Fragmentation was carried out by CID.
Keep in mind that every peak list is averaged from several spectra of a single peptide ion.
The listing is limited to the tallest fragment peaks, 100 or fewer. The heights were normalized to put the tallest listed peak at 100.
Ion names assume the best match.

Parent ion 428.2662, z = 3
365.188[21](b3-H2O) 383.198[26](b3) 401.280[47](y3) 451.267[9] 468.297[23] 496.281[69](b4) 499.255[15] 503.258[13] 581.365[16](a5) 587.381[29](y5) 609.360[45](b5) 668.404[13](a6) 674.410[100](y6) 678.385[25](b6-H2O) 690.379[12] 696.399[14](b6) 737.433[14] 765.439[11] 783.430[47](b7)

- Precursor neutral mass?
  Neutral mass: 1281.777 Da; formula: (m/z − 1.00728) × 3.

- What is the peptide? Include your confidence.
  RPELLSSVLLR
Confidence in the match: 99%

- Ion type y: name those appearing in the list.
  y3, y5 and y6.

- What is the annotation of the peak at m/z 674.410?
  The ion y6 gives the peak at m/z 674.410; it corresponds to the last 6 residues (SSVLLR), charge 1+.

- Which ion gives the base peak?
  m/z 674.410, ion y6, the last 6 residues (SSVLLR), charge 1+.